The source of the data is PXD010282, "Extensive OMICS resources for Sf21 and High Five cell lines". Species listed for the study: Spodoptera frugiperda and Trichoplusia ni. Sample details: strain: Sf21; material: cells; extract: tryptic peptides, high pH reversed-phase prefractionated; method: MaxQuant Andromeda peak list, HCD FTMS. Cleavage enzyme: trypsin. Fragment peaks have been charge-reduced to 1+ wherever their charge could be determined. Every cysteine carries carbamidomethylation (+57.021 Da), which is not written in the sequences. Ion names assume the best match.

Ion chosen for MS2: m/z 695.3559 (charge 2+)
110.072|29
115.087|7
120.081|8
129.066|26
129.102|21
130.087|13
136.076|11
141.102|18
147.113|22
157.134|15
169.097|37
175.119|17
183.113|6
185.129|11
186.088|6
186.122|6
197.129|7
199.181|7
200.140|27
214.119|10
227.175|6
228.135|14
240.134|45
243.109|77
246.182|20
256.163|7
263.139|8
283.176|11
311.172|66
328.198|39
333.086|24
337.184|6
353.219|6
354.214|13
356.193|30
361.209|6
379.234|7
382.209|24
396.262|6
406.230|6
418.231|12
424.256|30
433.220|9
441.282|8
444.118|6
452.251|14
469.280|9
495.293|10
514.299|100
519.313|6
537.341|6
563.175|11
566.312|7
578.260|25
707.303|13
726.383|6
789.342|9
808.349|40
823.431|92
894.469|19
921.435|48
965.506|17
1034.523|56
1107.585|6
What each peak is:
mz,ion
129.066,b2
129.102,y1-H2O
130.087,y1-NH3
147.113,y1
243.109,b3
246.182,y2
328.198,a4
333.086,internal CGD
356.193,b4
361.209,y3
418.231,y4
441.282,a5
452.251,b5-NH3
469.280,b5
578.260,y5
707.303,y6
808.349,y7
921.435,y8
1034.523,y9
Top hit: GANILLTECGDVK
Assignment confidence: firm
Calculated monoisotopic mass: 1388.6970 Da | Precursor mass error: +0.2 ppm | Intensity explained: 39% | Cleavages seen: 11 of 12 | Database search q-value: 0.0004 | Measured neutral mass: 1388.697 Da